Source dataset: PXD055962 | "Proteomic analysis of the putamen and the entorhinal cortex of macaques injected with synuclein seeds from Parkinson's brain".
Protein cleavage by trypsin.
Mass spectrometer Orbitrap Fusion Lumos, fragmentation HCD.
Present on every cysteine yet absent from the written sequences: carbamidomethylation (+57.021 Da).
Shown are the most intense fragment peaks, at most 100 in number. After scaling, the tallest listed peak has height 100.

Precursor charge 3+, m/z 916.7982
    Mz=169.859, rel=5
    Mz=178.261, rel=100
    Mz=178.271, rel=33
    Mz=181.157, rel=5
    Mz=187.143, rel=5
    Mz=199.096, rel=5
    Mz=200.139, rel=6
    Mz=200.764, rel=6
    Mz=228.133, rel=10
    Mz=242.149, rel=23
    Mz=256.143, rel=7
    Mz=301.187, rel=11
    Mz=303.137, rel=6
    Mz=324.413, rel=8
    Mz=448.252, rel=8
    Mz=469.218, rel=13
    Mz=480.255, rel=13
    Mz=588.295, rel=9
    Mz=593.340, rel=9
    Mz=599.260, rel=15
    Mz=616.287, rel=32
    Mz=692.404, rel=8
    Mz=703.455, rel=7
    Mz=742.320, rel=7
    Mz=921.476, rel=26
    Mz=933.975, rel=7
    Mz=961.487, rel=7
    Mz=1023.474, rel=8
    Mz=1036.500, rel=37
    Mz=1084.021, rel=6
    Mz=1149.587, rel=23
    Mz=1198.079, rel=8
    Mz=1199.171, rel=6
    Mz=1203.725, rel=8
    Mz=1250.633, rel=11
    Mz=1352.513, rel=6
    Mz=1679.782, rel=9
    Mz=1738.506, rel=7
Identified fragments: 242.149 [b2+]; 480.255 [y4+]; 593.340 [y5+]; 692.404 [y6+]; 921.476 [y9+]; 1036.500 [y10+]; 1084.021 [y20++]; 1149.587 [y11+]; 1250.633 [y12+]; 1679.782 [y16+]
Best match: LQLNIVEMKDENATLDGGDVLFTGR 90%
PTMs: none; Formula: C118H194N32O41S; Precursor mass error: -2.6 ppm; Explained intensity: 31%; Measured neutral mass: 2747.373 Da; Order taken from the database: L1-Q2, L3-I5, V6-K9, D10-A13, G17-D19, F22-R25